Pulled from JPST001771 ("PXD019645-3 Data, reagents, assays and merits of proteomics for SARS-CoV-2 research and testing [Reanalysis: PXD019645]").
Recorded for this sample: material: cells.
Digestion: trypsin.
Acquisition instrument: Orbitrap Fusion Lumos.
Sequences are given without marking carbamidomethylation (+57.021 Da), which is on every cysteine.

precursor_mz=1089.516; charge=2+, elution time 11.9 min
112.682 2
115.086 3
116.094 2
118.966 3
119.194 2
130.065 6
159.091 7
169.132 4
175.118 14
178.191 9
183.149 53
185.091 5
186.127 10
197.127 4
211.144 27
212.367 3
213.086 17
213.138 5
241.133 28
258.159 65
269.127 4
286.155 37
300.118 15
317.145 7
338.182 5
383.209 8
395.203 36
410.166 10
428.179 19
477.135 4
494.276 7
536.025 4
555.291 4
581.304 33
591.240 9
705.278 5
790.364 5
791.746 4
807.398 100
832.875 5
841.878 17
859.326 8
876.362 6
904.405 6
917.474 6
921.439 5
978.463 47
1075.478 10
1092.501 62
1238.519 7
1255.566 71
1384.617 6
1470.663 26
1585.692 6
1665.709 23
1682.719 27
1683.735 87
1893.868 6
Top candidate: WVPLPDSQYNGNPESVGYR
ID confidence: near certain, 99%
Modified residues: none
Elemental formula: C98H140N26O31
Theoretical neutral mass: 2177.0178 Da
Matched intensity: 77%
Bonds covered: 15 of 18
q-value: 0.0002
Residues the ladder does not order: W1-V2, S7-Q8, P13-E14
Explained peaks: 159.091 -> imm(W), 169.132 -> int(VP-CO), 175.118 -> y1, 183.149 -> int(PL-CO), 185.091 -> int(PD-CO), 197.127 -> int(VP), 211.144 -> int(PL), 213.086 -> int(PD), 258.159 -> a2, 286.155 -> b2, 300.118 -> int(PDS), 338.182 -> y2, 383.209 -> b3, 395.203 -> y3, 428.179 -> int(PDSQ), 494.276 -> y4, 581.304 -> y5, 591.240 -> int(PDSQY), 705.278 -> int(PDSQYN), 790.364 -> y7-NH3, 807.398 -> y7, 832.875 -> y15-H2O(2+), 841.878 -> y15(2+), 904.405 -> y8-NH3, 921.439 -> y8, 978.463 -> y9, 1075.478 -> y10-NH3, 1092.501 -> y10, 1255.566 -> y11, 1470.663 -> y13, 1585.692 -> y14, 1665.709 -> y15-NH3, 1682.719 -> y15